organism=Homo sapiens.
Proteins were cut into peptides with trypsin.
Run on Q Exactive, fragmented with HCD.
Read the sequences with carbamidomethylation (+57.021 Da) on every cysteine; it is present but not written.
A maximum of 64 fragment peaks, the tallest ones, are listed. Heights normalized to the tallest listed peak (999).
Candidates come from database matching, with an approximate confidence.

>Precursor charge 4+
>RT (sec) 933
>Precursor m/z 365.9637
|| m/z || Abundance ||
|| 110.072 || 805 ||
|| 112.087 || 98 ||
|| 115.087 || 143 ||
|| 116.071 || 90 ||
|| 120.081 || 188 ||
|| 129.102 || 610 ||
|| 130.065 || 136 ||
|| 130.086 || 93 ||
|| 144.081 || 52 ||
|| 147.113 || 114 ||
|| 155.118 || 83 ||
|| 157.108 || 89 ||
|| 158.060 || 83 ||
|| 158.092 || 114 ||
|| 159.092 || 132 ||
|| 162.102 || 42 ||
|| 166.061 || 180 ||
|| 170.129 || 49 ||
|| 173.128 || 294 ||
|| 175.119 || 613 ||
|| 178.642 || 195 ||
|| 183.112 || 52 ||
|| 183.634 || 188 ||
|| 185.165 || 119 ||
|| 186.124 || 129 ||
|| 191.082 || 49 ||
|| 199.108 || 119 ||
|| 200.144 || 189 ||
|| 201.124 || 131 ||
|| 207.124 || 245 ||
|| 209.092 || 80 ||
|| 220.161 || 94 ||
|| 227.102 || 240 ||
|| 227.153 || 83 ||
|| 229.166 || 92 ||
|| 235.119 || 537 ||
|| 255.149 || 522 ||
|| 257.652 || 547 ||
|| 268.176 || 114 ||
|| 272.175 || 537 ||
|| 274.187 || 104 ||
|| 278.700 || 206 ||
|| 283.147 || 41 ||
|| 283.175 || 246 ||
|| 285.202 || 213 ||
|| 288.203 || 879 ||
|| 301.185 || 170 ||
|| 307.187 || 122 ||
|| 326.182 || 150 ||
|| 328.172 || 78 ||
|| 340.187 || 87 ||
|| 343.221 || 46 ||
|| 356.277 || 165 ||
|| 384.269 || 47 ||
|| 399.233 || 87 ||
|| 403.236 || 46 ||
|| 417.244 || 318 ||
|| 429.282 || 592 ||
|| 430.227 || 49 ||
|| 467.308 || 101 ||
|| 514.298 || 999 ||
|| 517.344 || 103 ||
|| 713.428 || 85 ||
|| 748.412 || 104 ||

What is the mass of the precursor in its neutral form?
It comes to 1459.826 Da, via (m/z − 1.00728) × 4.

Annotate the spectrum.
y1 +R 175.119, y2 +L 288.203, y3 +E 417.244, y4 +P 514.298, y4++ 257.652, y5++ +H 326.182, y6 +P 748.412, b2 +RK 285.202, b3 +V 384.269, b6 +TVE 713.428, y1-H2O 157.108, y1-NH3 158.092, y3-H2O 399.233, y7-H2O++ 430.227, b2-NH3 268.176, b3-H2O++ 183.634, b4-H2O 467.308, a3 356.277, int VT-CO 173.128, int VT-H2O 183.112, int EP-CO 199.108, int VT 201.124, int PH-CO 207.124, int EP-H2O 209.092, int EP 227.102, int PH 235.119, int PEL 340.187, Imm-H 110.072, Imm-R-NH3 112.087

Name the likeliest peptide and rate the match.
- RKVTVEPHPELR, high

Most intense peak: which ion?
The peak at m/z 514.298 is the ion y4, which here means the last 4 residues (PELR), charge 1+.